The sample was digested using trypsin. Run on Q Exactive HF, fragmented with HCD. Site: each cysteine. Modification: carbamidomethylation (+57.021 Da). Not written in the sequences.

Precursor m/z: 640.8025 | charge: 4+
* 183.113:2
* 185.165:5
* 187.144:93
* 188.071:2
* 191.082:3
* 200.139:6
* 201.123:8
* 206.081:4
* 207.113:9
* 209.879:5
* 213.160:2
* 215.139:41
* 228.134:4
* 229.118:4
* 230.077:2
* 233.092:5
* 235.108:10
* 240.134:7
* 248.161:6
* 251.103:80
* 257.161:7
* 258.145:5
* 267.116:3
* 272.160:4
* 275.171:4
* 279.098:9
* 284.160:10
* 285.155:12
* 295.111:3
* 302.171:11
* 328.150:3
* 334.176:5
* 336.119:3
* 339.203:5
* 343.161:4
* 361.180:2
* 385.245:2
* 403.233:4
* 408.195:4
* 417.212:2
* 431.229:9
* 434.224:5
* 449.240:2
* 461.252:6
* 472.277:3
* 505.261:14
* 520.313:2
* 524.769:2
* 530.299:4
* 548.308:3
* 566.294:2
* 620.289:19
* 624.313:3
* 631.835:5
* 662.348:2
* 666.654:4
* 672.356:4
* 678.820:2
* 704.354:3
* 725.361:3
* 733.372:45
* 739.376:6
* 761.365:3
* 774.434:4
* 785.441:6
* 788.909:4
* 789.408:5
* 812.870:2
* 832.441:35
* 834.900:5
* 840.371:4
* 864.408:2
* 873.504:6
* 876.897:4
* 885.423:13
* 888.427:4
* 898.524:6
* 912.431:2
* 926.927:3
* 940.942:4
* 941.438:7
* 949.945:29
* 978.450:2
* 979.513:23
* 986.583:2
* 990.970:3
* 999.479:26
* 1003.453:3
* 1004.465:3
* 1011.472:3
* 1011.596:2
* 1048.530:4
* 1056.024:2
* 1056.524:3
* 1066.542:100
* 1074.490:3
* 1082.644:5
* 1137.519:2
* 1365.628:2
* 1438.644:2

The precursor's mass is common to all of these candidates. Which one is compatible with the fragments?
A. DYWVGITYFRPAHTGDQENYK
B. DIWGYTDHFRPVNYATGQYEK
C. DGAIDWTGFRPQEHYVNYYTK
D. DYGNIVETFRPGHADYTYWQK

(D)

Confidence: secure
Marked peaks:
251.103 → a2
257.161 → y2-H2O
258.145 → y2-NH3
275.171 → y2
279.098 → b2
285.155 → internal GNI
336.119 → b3
461.252 → y3
624.313 → y4
666.654 → y16+++
704.354 → y17+++
725.361 → y5
761.365 → y12++
834.900 → y13++
885.423 → y14++
888.427 → y6
940.942 → y15-H2O++
941.438 → y15-NH3++
949.945 → y15++
990.970 → y16-NH3++
999.479 → y16++
1003.453 → y7
1004.465 → y7 iso1
1056.024 → y17++
1056.524 → y17++ iso1
1074.490 → y8
1365.628 → y11
Probable second peptide in the scan: TLSFVLDAGETK, charge 2, m/z 640.84; its peaks: b2 215.139, y2 248.161, b3 302.171, y4 434.224, b4 449.240, y5 505.261, b5 548.308, y6 620.289, y7 733.372, y8 832.441, y9 979.513, y10 1066.542